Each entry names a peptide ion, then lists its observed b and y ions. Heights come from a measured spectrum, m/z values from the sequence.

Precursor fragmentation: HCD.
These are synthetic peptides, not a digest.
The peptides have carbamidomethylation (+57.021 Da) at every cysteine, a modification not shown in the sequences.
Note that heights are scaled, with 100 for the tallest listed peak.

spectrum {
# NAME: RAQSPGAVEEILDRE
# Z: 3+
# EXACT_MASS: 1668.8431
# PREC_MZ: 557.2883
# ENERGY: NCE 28
peak & mz & INTENSITY & assignment \\
1 & 148.060 & 7 & y1 \\
2 & 266.640 & 3 & y4^2 \\
3 & 299.159 & 6 & b6^2 \\
4 & 304.162 & 13 & y2 \\
5 & 323.182 & 6 & y5^2 \\
6 & 334.677 & 23 & b7^2 \\
7 & 356.204 & 6 & b3 \\
8 & 384.212 & 20 & b8^2 \\
9 & 419.188 & 43 & y3 \\
10 & 443.236 & 14 & b4 \\
11 & 448.733 & 19 & b9^2 \\
12 & 452.225 & 2 & y7^2 \\
13 & 501.759 & 3 & y8^2 \\
14 & 513.254 & 20 & b10^2 \\
15 & 532.273 & 83 & y4 \\
16 & 569.796 & 4 & b11^2 \\
17 & 597.310 & 31 & b6 \\
18 & 614.314 & 2 & y11^2 \\
19 & 645.357 & 44 & y5 \\
20 & 668.347 & 100 & b7 \\
21 & 757.378 & 2 & y14^2 \\
22 & 761.902 & 15 & b14^2 \\
23 & 767.416 & 48 & b8 \\
24 & 774.399 & 48 & y6 \\
25 & 896.458 & 18 & b9 \\
26 & 903.442 & 47 & y7 \\
27 & 1002.510 & 5 & y8 \\
28 & 1025.501 & 25 & b10 \\
29 & 1138.585 & 2 & b11 \\
}

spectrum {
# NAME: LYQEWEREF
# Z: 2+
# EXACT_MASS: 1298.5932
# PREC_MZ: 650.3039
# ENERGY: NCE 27
peak & mz & INTENSITY & assignment \\
1 & 166.086 & 5 & y1 \\
2 & 277.155 & 26 & b2 \\
3 & 383.680 & 3 & y5^2 \\
4 & 405.213 & 16 & b3 \\
5 & 451.230 & 21 & y3 \\
6 & 512.230 & 15 & y7^2 \\
7 & 534.256 & 9 & b4 \\
8 & 567.764 & 4 & b8^2 \\
9 & 580.273 & 27 & y4 \\
10 & 593.762 & 9 & y8^2 \\
11 & 720.335 & 2 & b5 \\
12 & 766.352 & 52 & y5 \\
13 & 849.378 & 1 & b6 \\
14 & 895.394 & 70 & y6 \\
15 & 1023.453 & 100 & y7 \\
16 & 1134.521 & 5 & b8 \\
17 & 1186.516 & 17 & y8 \\
}

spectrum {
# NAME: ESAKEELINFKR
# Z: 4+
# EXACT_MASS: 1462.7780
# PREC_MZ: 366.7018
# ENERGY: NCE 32
peak & mz & INTENSITY & assignment \\
1 & 175.119 & 36 & y1 \\
2 & 225.645 & 3 & y3^2 \\
3 & 282.666 & 9 & y4^2 \\
4 & 303.214 & 19 & y2 \\
5 & 339.208 & 13 & y5^2 \\
6 & 392.896 & 2 & y9^3 \\
7 & 395.750 & 4 & y6^2 \\
8 & 416.214 & 2 & b4 \\
9 & 416.575 & 2 & y10^3 \\
10 & 450.282 & 38 & y3 \\
11 & 460.272 & 4 & y7^2 \\
12 & 524.793 & 2 & y8^2 \\
13 & 545.257 & 5 & b5 \\
14 & 564.325 & 100 & y4 \\
15 & 588.840 & 2 & y9^2 \\
16 & 677.409 & 28 & y5 \\
17 & 790.493 & 8 & y6 \\
18 & 919.536 & 2 & y7 \\
19 & 1048.579 & 2 & y8 \\
}

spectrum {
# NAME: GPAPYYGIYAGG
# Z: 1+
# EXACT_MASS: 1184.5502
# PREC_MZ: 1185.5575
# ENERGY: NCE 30
peak & mz & INTENSITY & assignment \\
1 & 155.081 & 20 & b2 \\
2 & 226.119 & 38 & b3 \\
3 & 323.171 & 23 & b4 \\
4 & 367.161 & 19 & y4 \\
5 & 486.235 & 63 & b5 \\
6 & 649.298 & 100 & b6 \\
7 & 700.330 & 24 & y7 \\
8 & 706.320 & 62 & b7 \\
9 & 819.404 & 74 & b8 \\
10 & 960.446 & 60 & y9 \\
11 & 982.467 & 35 & b9 \\
12 & 1053.504 & 32 & b10 \\
13 & 1110.526 & 11 & b11 \\
}

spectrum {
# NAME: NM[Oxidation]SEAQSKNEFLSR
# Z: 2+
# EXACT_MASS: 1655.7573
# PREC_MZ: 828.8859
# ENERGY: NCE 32
peak & mz & INTENSITY & assignment \\
1 & 175.119 & 17 & y1 \\
2 & 262.086 & 70 & b2 \\
3 & 262.151 & 24 & y2 \\
4 & 349.118 & 13 & b3 \\
5 & 375.235 & 21 & y3 \\
6 & 478.160 & 18 & b4 \\
7 & 522.303 & 34 & y4 \\
8 & 549.197 & 14 & b5 \\
9 & 554.791 & 6 & y9^2 \\
10 & 590.309 & 21 & y10^2 \\
11 & 651.346 & 18 & y5 \\
12 & 654.831 & 10 & y11^2 \\
13 & 677.256 & 6 & b6 \\
14 & 698.347 & 52 & y12^2 \\
15 & 765.389 & 67 & y6 \\
16 & 771.865 & 16 & y13^2 \\
17 & 892.383 & 2 & b8 \\
18 & 893.484 & 34 & y7 \\
19 & 980.516 & 100 & y8 \\
20 & 1108.575 & 56 & y9 \\
21 & 1135.468 & 5 & b10 \\
22 & 1179.612 & 72 & y10 \\
23 & 1308.654 & 24 & y11 \\
24 & 1395.686 & 41 & y12 \\
}

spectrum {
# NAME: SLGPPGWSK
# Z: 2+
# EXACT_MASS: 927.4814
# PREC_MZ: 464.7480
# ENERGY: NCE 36
peak & mz & INTENSITY & assignment \\
1 & 147.113 & 19 & y1 \\
2 & 201.123 & 39 & b2 \\
3 & 234.145 & 13 & y2 \\
4 & 258.145 & 9 & b3 \\
5 & 287.653 & 5 & y5^2 \\
6 & 336.179 & 21 & y6^2 \\
7 & 420.224 & 17 & y3 \\
8 & 421.232 & 3 & y8^2 \\
9 & 477.246 & 12 & y4 \\
10 & 574.298 & 100 & y5 \\
11 & 671.351 & 44 & y6 \\
12 & 728.373 & 83 & y7 \\
}

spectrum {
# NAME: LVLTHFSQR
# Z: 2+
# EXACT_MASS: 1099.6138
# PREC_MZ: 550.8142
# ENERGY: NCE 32
peak & mz & INTENSITY & assignment \\
1 & 175.119 & 41 & y1 \\
2 & 213.160 & 72 & b2 \\
3 & 326.244 & 13 & b3 \\
4 & 337.672 & 63 & y5^2 \\
5 & 388.196 & 48 & y6^2 \\
6 & 390.210 & 27 & y3 \\
7 & 444.738 & 78 & y7^2 \\
8 & 494.272 & 28 & y8^2 \\
9 & 537.278 & 50 & y4 \\
10 & 674.337 & 57 & y5 \\
11 & 775.385 & 83 & y6 \\
12 & 888.469 & 100 & y7 \\
}

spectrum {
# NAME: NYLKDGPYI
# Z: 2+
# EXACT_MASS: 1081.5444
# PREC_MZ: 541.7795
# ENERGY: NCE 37
peak & mz & INTENSITY & assignment \\
1 & 132.102 & 89 & y1 \\
2 & 278.114 & 51 & b2 \\
3 & 295.165 & 24 & y2 \\
4 & 391.198 & 28 & b3 \\
5 & 392.218 & 40 & y3 \\
6 & 449.239 & 17 & y4 \\
7 & 564.266 & 10 & y5 \\
8 & 691.341 & 29 & b6 \\
9 & 692.361 & 100 & y6 \\
10 & 805.445 & 63 & y7 \\
11 & 968.509 & 6 & y8 \\
}